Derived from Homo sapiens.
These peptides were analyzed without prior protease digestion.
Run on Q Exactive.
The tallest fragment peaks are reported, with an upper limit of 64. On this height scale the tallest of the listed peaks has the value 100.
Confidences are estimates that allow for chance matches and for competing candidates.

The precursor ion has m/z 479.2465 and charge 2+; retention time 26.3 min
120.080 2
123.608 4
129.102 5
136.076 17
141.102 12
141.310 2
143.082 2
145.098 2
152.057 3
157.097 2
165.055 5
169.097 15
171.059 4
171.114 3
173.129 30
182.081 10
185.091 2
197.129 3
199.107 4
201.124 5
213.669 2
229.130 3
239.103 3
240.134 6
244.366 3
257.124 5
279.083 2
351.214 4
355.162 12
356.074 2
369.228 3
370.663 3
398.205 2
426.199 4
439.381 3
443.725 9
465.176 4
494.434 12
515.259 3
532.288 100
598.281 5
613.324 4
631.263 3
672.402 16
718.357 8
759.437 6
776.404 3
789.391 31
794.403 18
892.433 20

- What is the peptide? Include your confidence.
  APAADPPRY
Est. probability: 99%

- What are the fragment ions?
  y1 = 182.081 | y4 = 532.288 | y6 = 718.357 | y7 = 789.391 | y8^2 = 443.725 | b2 = 169.097 | b3 = 240.134 | b5 = 426.199 | b8 = 776.404 | y4-NH3 = 515.259 | a2 = 141.102 | a5 = 398.205 | int AA = 143.082 | int PPR = 351.214 | int PAAD = 355.162 | imm(Y) = 136.076

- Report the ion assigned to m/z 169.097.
  That peak, m/z 169.097, is b2: the first 2 residues (AP), charge 1+.

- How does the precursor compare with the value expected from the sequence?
  The m/z should be 479.2431 in theory, so the error is +7.2 ppm.